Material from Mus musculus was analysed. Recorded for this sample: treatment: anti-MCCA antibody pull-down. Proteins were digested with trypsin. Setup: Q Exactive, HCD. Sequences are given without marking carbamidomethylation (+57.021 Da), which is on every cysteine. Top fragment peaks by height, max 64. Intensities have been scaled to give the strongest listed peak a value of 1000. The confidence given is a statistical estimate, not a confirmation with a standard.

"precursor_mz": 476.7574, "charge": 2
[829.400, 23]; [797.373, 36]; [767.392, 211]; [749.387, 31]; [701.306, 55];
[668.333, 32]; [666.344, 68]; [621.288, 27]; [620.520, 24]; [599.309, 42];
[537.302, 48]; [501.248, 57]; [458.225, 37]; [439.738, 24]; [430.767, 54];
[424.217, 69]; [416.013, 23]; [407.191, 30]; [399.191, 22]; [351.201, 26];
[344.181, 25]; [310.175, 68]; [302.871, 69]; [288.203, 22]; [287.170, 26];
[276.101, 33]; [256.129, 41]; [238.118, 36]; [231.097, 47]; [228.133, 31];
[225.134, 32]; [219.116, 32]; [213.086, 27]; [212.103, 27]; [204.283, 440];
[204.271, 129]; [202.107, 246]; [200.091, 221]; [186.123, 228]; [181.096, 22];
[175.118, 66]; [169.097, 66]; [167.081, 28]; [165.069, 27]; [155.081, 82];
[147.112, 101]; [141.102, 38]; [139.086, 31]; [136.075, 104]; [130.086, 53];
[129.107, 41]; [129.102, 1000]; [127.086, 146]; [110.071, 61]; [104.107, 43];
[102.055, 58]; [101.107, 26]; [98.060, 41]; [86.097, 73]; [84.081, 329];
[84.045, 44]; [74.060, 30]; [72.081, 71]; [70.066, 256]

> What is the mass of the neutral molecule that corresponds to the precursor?
That works out to 951.500 Da: (m/z − 1.00728) × 2.

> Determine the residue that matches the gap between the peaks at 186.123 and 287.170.
A residue mass of 101.048, that of threonine (T), matches the observed gap of 101.047.

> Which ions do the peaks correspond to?
147.112 y1 | 310.175 y2 | 424.217 y3 | 537.302 y4 | 666.344 y5 | 767.392 y6 | 186.123 b2 | 287.170 b3 | 129.102 y1-H2O | 130.086 y1-NH3 | 407.191 y3-NH3 | 749.387 y6-H2O | 439.738 y7-NH3^2 | 169.097 b2-NH3 | 399.191 b4-NH3 | 344.181 internal TEL | 458.225 internal TELN | 74.060 immonium T | 84.045 immonium E-H2O | 84.081 immonium K-NH3 | 86.097 immonium L/I | 101.107 immonium K | 102.055 immonium E | 136.075 immonium Y

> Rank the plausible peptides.
GKTELNYK
Conf.: almost certain, 99%

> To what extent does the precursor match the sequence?
The error is -2.4 ppm relative to the theoretical m/z of 476.7585.

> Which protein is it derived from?
Immunoglobulin heavy constant gamma 2A (Ighg2a, P01865), residues 267 to 274; the same sequence is also encoded elsewhere (other genes: 3).

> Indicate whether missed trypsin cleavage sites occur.
The number of missed sites is 1: after K2.

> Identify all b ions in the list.
b2 and b3.